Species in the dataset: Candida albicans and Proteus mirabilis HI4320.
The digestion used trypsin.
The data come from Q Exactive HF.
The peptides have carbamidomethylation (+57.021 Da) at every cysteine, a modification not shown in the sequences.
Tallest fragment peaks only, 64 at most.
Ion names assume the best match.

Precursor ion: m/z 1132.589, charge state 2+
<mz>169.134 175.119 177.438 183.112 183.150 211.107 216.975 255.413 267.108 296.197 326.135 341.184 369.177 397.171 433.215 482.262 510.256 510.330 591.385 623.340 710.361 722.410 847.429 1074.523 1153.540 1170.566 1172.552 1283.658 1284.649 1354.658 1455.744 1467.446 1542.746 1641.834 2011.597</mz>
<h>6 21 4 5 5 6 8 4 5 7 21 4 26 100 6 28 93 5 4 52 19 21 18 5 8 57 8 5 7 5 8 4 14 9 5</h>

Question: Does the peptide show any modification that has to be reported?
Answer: Affirmative: cyclisation to pyroglutamate on the N-terminus.

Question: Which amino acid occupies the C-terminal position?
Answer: Residue: arginine (R).

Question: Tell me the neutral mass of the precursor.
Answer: The expression (m/z − 1.00728) × 2 evaluates to 2263.163 Da.

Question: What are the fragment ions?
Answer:
m/z 175.119: y1 +R
m/z 710.361: y5
m/z 847.429: y6 +H
m/z 1170.566: y9 +PPE
m/z 1283.658: y10 +L
m/z 1455.744: y12 +TA
m/z 1641.834: y14 +VS
m/z 211.107: b2 +[-17.0265]-QV
m/z 326.135: b3 +D
m/z 397.171: b4 +A
m/z 510.256: b5 +I
m/z 623.340: b6 +I
m/z 722.410: b7 +V
m/z 1153.540: y9-NH3
m/z 183.112: a2
m/z 369.177: a4
m/z 482.262: a5
m/z 267.108: int EH

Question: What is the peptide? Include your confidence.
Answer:
1. [-17.0265]-QVDAIIVSTALPPEHPFYQR [firm, 99%]